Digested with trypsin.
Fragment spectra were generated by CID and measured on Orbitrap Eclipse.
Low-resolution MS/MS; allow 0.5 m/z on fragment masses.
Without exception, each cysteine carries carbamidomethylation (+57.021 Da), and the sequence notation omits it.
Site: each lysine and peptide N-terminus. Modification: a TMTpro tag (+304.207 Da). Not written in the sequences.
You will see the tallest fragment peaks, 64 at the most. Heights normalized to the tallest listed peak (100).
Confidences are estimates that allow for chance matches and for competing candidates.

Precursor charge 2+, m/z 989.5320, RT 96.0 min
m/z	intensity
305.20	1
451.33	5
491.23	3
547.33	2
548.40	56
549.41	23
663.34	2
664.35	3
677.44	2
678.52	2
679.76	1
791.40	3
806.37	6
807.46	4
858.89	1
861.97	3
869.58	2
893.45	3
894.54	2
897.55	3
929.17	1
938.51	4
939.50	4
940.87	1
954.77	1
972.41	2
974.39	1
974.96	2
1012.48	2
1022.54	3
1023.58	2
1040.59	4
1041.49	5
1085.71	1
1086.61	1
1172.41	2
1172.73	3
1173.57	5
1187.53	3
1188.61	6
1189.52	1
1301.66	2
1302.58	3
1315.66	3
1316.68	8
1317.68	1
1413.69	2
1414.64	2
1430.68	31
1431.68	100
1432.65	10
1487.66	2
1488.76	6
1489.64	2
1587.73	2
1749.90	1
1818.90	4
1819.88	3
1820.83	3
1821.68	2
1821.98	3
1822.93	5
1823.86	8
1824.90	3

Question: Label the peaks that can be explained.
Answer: y1 at 451.33 | b2 at 491.23 | y2 at 548.40 | y2 iso1 at 549.41 | y3 at 663.34 | b3 at 677.44 | y4 at 791.40 | b4 at 806.37 | b4 iso1 at 807.46 | b5 at 893.45 | y5 at 938.51 | b6-H2O at 1022.54 | b6-H2O iso1 at 1023.58 | b6 at 1040.59 | y7 at 1172.73 | b7 at 1187.53 | b8 at 1315.66 | b9-NH3 at 1413.69 | b9-NH3 iso1 at 1414.64 | b9 at 1430.68 | y9 at 1487.66

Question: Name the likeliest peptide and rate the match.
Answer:
  SVWESFFQDPK 99%

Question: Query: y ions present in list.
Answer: y1, y2, y3, y4, y5, y7 and y9.

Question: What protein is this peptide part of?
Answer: 3-hydroxyacyl-CoA dehydrogenase PaaC (KY5_4117, A0A291QCF9), residues 250 to 260.

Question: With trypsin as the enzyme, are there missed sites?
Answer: No missed cleavages.